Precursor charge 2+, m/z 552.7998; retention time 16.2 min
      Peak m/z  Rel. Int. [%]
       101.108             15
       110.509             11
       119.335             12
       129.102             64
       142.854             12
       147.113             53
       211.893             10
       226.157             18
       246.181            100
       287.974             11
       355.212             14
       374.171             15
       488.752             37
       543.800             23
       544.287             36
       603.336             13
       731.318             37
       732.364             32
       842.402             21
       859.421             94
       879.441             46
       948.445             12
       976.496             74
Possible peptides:
  KPFEIEDVK | almost certain
Formula: C51H81N11O16
Matched intensity: 91%
Bonds covered: 6 of 8
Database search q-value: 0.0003
Neutral mass: 1103.585 Da
Identified fragments:
147.113	y1
246.181	y2
603.336	y5
732.364	y6
879.441	y7
976.496	y8
488.752	y8^2+
226.157	b2
859.421	b7
129.102	y1-H2O
355.212	b3-H2O
842.402	b7-NH3
101.108	a1
543.800	prec-H2O^2+
544.287	prec-NH3^2+
374.171	internal-PFE
731.318	internal-PFEIED

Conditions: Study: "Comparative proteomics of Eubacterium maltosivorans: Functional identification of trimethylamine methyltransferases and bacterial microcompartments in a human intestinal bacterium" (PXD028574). Organism(s): Eubacterium maltosivorans. Conditions of this sample: material: cells; medium: basal medium with 2.5 g/L peptone and 2.5 g/L yeast extract; treatment: carnitine; dose: 20 mM; time: late exponential phase. Digestion: trypsin. The measurements used Orbitrap Exploris 480 as the mass spectrometer and HCD for fragmentation.